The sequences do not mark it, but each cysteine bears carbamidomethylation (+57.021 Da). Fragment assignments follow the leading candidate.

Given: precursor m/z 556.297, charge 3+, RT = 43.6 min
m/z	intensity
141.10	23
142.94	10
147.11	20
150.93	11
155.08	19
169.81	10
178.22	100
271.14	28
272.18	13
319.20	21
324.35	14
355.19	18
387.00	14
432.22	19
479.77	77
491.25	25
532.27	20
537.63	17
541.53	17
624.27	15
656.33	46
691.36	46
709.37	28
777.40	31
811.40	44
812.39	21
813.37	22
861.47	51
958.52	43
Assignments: 147.11 is y1+ +K, 319.20 is y3+ +TA, 491.25 is y5+ +GD, 691.36 is y7+ +SI, 861.47 is y9+ +GL, 958.52 is y10+ +P, 479.77 is y10++, 656.33 is y13++ +SEH, 777.40 is y14++ +K[GG], 709.37 is b5+, 432.22 is b7++ +PG, 532.27 is b9++ +LS, 155.08 is internal PG
Rank 1: IK[GG]SEHPGLSIGDTAK (99%)
Modified residues: a diglycine remnant of ubiquitin on K2
Theoretical neutral mass: 1665.8686 Da
Share of listed intensity explained: 54%
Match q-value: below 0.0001
Protein match: High mobility group protein B2 (HMGB2, P26583)
Organism: Homo sapiens
Observed mass: 1665.869 Da

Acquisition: The biological source of the sample is Homo sapiens. Recorded for this sample: strain: HEK293T; material: cells; genotype: mysterin ATPase mutant (K2426A/K2775A) overexpression; extract: K-ε-GG ubiquitin remnant peptide enrichment. For digestion, trypsin was used. Spectra from Orbitrap Fusion Lumos, fragmentation method HCD.